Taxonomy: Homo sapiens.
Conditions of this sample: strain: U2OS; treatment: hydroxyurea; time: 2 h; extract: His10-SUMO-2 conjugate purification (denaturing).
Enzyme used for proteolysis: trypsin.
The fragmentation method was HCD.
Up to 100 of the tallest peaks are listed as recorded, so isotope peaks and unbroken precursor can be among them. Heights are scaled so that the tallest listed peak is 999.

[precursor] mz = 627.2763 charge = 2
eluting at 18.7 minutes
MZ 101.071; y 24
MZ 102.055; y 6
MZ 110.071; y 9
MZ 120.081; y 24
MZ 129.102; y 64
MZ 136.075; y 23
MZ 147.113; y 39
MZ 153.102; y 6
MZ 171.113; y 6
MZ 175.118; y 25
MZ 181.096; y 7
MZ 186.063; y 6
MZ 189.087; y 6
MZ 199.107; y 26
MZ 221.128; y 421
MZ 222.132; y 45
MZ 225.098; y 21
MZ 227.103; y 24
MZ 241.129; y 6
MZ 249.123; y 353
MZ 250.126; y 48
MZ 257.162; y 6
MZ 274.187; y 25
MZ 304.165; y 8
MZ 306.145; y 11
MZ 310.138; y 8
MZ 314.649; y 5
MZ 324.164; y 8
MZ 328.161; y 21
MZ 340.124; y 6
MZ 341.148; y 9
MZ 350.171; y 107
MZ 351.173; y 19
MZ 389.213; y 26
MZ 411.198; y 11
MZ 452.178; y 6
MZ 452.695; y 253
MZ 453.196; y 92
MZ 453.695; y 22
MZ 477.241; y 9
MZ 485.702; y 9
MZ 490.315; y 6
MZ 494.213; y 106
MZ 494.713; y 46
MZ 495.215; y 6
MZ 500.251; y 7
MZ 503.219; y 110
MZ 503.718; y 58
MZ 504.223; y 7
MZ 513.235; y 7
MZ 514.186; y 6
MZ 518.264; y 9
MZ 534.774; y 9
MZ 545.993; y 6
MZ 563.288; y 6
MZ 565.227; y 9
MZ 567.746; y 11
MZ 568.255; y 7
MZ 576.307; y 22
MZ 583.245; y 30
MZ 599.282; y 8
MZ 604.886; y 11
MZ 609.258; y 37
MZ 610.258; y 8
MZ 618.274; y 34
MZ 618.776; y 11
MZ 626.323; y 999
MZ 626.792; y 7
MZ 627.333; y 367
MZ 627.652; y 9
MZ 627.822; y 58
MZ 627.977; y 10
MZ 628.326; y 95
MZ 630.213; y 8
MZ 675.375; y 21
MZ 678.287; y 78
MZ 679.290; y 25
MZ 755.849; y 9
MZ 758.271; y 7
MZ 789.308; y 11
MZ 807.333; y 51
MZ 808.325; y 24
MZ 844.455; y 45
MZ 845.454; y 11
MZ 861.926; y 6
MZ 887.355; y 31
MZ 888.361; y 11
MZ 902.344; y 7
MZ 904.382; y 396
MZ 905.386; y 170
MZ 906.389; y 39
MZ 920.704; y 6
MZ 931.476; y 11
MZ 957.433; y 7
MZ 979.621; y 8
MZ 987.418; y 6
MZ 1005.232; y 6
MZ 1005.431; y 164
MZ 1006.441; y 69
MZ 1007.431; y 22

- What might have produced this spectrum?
  TFTPEC[Carbamidomethyl]ENQK (firm, 99%)

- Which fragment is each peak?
  a2 221.128, y7 904.382, b2 249.123, y7^2 452.695, y7 iso1 905.386, y8 1005.431, y8^2 503.219, b3 350.171, y8-H2O^2 494.213, y7^2 iso1 453.196, y5 678.287, y8 iso1 1006.441, y1-H2O 129.102, y8^2 iso1 503.718, y6 807.333, b2 iso1 250.126, y8-H2O^2 iso1 494.713, a2 iso1 222.132, y1 147.113, y7 iso2 906.389, precursor-H2O^2 618.274, y7-NH3 887.355, y3 389.213, int(TP) 199.107, y5 iso1 679.290, int(PE) 227.103, Q immonium 101.071, F immonium 120.081, y7^2 iso2 453.695, b3 iso1 351.173, y7-NH3 iso1 888.361, y9-H2O^2 567.746, precursor-H2O^2 iso1 618.776, y8^2 iso2 504.223, y4-H2O 500.251, int(TP-H2O) 181.096, y8-H2O 987.418, E immonium 102.055, y8-H2O^2 iso2 495.215, y2-H2O 257.162, int(TP-CO) 171.113